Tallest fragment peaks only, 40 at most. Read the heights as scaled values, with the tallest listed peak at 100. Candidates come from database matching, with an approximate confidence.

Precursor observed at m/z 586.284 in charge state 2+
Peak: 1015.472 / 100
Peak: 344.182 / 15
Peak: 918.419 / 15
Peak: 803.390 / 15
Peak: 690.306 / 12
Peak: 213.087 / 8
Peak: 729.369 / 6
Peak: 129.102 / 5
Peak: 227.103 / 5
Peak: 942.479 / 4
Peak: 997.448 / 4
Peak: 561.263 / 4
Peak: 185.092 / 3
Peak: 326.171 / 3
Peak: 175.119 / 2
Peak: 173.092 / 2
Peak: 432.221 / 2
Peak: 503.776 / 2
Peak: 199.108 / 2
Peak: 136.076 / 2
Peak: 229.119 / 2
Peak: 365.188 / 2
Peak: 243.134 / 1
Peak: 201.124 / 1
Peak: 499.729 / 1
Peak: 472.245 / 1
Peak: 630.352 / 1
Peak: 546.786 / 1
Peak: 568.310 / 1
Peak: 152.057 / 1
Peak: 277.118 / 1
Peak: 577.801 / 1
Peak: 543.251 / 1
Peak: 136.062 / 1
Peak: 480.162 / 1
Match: GVPDIEEQER (99%)
Matched intensity: 78%
Backbone bonds with an ion: 7 of 9
Protein match: A-kinase anchor protein 12 (AKAP12, Q02952)
Protein positions: 1028-1037
Species: Homo sapiens
Neutral mass: 1170.553 Da
Assignments: a2 at 129.102, y1 at 175.119, int. PD-CO at 185.092, int. DI-CO at 201.124, int. PD at 213.087, int. DI at 229.119, int. IE at 243.134, int. PDI at 326.171, y3 at 432.221, y8-NH3 2+ at 499.729, y4-H2O at 543.251, y4 at 561.263, y5 at 690.306, y6 at 803.390, y7 at 918.419, b9 at 997.448, y8 at 1015.472

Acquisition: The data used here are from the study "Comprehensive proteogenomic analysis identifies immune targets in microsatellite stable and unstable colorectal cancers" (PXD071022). Sample origin: Homo sapiens. Conditions of this sample: material: primary tumor tissue (colon); clinical group: colorectal adenocarcinoma; extract: HLA class I peptides (W6/32 immunoprecipitation). No protease step here; the peptides were measured undigested. Data acquired on Orbitrap Ascend.